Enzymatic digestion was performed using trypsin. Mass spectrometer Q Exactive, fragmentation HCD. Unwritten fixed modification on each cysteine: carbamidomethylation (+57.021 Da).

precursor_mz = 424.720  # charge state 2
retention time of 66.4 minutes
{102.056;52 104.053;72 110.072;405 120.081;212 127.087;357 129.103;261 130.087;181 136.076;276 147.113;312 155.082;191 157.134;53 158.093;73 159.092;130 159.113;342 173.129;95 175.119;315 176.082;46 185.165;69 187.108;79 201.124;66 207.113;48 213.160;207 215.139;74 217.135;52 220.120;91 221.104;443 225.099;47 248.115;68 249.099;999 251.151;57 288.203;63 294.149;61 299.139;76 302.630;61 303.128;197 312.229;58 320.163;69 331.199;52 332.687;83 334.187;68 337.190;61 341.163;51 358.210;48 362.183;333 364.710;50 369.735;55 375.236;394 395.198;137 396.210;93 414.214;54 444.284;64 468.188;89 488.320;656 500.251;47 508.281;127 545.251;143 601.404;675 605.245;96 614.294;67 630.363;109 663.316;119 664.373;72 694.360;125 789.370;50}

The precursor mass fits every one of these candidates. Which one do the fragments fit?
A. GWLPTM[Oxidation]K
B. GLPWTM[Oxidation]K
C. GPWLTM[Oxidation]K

C, GPWLTM[Oxidation]K. Matched fragment ions of the b and y series: 4 for A, 4 for B and 8 for C.

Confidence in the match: confident, 99%
Peak labels: 147.113 [y1] | 294.149 [y2] | 395.198 [y3] | 508.281 [y4] | 694.360 [y5] | 396.210 [y6 2+] | 155.082 [b2] | 341.163 [b3] | 129.103 [y1-H2O] | 130.087 [y1-NH3] | 331.199 [y3-CH4SO] | 444.284 [y4-CH4SO] | 630.363 [y5-CH4SO] | 127.087 [a2] | 104.053 [imm. M] | 159.092 [imm. W]